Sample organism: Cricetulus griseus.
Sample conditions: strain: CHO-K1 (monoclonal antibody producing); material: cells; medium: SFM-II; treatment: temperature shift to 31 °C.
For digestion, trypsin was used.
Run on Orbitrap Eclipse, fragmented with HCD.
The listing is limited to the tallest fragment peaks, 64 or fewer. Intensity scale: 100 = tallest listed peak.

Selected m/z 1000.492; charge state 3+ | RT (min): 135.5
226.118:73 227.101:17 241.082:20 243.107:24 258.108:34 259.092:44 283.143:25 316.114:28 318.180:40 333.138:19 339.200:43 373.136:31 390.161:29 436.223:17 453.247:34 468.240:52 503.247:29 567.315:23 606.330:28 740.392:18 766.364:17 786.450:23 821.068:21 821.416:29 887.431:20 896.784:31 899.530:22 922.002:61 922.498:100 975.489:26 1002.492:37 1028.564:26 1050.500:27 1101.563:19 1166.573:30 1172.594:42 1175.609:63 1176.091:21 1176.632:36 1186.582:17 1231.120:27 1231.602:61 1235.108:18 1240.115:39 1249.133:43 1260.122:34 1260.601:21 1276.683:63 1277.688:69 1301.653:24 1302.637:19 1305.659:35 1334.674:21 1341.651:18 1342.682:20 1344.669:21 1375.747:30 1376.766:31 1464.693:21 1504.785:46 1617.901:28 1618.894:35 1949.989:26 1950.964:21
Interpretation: LGFYGLDESDLDKVFHLPTTTFIGGQE - 0.90
PTMs: none
Formula: C138H203N31O44
Matched intensity: 31%
Bond coverage: 8 of 26
Specificity: one end was not made by the enzyme
Interpreted peaks:
243.107  internal GGQ
258.108  y2-18
259.092  y2-17
316.114  y3-17
318.180  b3
333.138  y3
373.136  y4-17
390.161  y4
503.247  y5
766.364  b7
975.489  b17^2
1050.500  y10
1166.573  b21-18^2
1231.602  y22^2
1240.115  b22-18^2
1249.133  b22^2
1260.122  y23^2
1305.659  b23^2
1341.651  y24^2
1949.989  b17